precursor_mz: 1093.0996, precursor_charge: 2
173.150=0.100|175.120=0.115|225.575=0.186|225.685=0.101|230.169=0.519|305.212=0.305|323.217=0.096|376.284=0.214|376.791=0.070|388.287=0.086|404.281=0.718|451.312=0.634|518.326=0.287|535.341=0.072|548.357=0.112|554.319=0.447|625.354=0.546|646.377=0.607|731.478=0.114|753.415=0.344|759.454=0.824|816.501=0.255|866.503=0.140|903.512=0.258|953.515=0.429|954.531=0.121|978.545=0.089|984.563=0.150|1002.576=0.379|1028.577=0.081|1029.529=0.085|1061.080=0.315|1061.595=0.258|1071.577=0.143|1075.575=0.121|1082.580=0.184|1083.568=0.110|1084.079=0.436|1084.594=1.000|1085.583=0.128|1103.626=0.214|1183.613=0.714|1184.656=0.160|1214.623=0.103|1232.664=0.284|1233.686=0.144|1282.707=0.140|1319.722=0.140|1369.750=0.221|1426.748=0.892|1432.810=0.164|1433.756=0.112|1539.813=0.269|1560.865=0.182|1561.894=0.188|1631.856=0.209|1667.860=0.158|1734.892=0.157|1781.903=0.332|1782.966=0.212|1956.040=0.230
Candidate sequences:
1. [+304.2071]-VNQIGSVTESLQACK[+304.2071] (secure)
PTMs: a TMTpro tag on the N-terminus and a TMTpro tag on K15; Theoretical neutral mass: 2184.2069 Da; Error: -10.2 ppm; Cleavages seen: 14 of 14; Neutral mass: 2184.185 Da
Peaks accounted for: 305.212 = whole tag, 376.284 = a1, 404.281 = b1, 451.312 = y1, 518.326 = b2, 554.319 = y2, 625.354 = y3, 646.377 = b3, 753.415 = y4, 759.454 = b4, 816.501 = b5, 866.503 = y5, 903.512 = b6, 953.515 = y6, 984.563 = b7-H2O, 1002.576 = b7, 1082.580 = y7, 1084.079 = parent-H2O²⁺, 1084.594 = parent-NH3²⁺, 1103.626 = b8, 1183.613 = y8, 1232.664 = b9, 1282.707 = y9, 1319.722 = b10, 1369.750 = y10, 1426.748 = y11, 1432.810 = b11, 1539.813 = y12, 1560.865 = b12, 1631.856 = b13, 1667.860 = y13, 1734.892 = b14, 1781.903 = y14

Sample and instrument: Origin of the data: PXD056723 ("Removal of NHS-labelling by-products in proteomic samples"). The study covers Homo sapiens and Bos taurus. Recorded for this sample: strain: Expi293; material: cell line tryptic peptides; treatment: Tris quench. Digestion enzyme: trypsin. The spectra come from Orbitrap Ascend, and fragmentation was by HCD.